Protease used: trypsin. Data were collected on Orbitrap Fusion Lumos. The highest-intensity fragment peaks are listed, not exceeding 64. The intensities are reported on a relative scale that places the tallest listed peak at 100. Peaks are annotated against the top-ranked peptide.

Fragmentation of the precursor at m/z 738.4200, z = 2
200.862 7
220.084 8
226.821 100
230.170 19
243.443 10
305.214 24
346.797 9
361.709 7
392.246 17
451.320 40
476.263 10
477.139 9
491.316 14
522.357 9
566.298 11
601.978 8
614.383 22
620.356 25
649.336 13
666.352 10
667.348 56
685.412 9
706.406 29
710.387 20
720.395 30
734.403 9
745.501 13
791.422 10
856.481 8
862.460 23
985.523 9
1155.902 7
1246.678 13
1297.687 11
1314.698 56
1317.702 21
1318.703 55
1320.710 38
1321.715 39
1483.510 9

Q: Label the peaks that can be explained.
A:
305.214 → cleaved tag
392.246 → b1+
451.320 → y1+
491.316 → b2+
614.383 → y2+
620.356 → b3+
685.412 → y3+
706.406 → a4+
734.403 → b4+
791.422 → b5+
856.481 → y5+
862.460 → b6+
985.523 → y6+

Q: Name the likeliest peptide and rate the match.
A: [TMTpro]-SVENGAYK[TMTpro]
Assignment confidence: secure, 99%

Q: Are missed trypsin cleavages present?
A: It has none.

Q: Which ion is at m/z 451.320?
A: m/z 451.320 is due to y1+, that is, the last residue (K), charge 1+.

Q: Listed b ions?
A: b1, b2, b3, b4, b5 and b6.